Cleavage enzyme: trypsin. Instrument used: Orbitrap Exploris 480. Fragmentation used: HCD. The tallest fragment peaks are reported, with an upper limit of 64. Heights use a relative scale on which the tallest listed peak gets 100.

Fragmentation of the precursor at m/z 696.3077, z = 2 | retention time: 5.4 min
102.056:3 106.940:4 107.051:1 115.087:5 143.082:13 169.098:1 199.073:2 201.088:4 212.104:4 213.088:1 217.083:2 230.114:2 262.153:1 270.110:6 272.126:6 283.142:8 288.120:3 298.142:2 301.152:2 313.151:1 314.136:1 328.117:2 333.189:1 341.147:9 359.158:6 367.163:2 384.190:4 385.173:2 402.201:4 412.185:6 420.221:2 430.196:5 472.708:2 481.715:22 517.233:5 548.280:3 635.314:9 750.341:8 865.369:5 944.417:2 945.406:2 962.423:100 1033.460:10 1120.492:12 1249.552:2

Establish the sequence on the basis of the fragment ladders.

A neutral mass of 1390.601 Da follows from the precursor at m/z 696.3077 with charge 2+.

For the y series, read from the C-terminus and start from water plus a proton (19.018):
y2 262.153: +243.135 = a gap that fits D + K, or R + S (order open)
y3 333.189: +71.036 = A
y4 420.221: +87.032 = S
y 548.280: +128.059 = a gap that fits Q, or A + G (order open)
y 635.314: +87.034 = S
y 750.341: +115.027 = D
y 865.369: +115.028 = D
y 962.423: +97.054 = P
y 1033.460: +71.037 = A
y 1120.492: +87.032 = S
End of the y ladder to MH+: 271.12 = a gap that fits D + R (order open)

b ions: N-terminus first, starting mass one proton (1.007):
b2 143.082: +142.075 = possibly A + A
b3 272.126: +129.044 = E
b4 359.158: +87.032 = S
b5 430.196: +71.038 = A

Together the steps give <142.075>ESAPDDS<128.059>SA<243.135>, with each open stretch written as its mass.

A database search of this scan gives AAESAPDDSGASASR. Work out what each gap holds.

142.075 = AA (calculated 142.074)
128.059 = GA (calculated 128.059)
243.135 = SR (calculated 243.133)
Its calculated mass is 1390.596 Da, and the precursor gives 1390.601.

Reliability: secure, 99%
Assigned peaks: {"imm. E": 102.056, "a2": 115.087, "b2": 143.082, "internal AP": 169.098, "internal ES-H2O": 199.073, "internal AE": 201.088, "internal ASA-H2O": 212.104, "internal PD": 213.088, "internal ES": 217.083, "internal ASA": 230.114, "y2": 262.153, "internal AES-H2O": 270.110, "b3": 272.126, "internal AES": 288.120, "internal PDD": 328.117, "y3": 333.189, "b4-H2O": 341.147, "b4": 359.158, "y8-NH3 2+": 367.163, "internal ESAP": 385.173, "a5": 402.201, "b5-H2O": 412.185, "y4": 420.221, "b5": 430.196, "y10-H2O 2+": 472.708, "y10 2+": 481.715, "y11 2+": 517.233, "y6": 548.280, "y7": 635.314, "y8": 750.341, "y9": 865.369, "y10-H2O": 944.417, "y10": 962.423, "y11": 1033.460, "y12": 1120.492}